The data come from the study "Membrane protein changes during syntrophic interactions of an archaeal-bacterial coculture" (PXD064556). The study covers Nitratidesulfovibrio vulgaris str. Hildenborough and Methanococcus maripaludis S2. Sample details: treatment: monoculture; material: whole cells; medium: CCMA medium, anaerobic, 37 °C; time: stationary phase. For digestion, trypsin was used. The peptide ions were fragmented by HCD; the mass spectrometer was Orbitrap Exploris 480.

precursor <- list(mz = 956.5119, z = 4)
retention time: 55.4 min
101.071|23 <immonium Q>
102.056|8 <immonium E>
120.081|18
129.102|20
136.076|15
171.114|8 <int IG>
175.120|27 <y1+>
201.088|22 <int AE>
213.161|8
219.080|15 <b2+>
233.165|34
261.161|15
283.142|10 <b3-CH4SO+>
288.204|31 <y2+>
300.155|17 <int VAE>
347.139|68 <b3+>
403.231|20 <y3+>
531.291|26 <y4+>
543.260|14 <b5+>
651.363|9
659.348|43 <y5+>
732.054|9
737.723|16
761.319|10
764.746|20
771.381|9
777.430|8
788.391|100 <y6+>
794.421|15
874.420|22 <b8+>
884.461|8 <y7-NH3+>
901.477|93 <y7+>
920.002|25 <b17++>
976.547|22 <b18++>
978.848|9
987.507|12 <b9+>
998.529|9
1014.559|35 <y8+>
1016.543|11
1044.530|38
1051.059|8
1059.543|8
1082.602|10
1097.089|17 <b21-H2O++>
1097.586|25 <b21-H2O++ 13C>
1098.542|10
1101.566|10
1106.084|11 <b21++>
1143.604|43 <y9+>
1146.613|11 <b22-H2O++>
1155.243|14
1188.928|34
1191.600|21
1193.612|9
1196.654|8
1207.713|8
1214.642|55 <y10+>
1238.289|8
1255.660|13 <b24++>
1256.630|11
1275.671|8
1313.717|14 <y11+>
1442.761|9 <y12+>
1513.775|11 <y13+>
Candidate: M(+15.99)AQPVSMIINKPLITANIGDSVAEVAEILEQQDIR, 99%
Modified residues: oxidation on M1 | Formula: C165H280N44O55S2 | Mass error: +7.3 ppm | Intensity explained: 66% | Backbone bonds with an ion: 21 of 34 | Source protein: CBS domain-containing protein (MMP1016, Q6LYH5) | Neutral mass: 3822.018 Da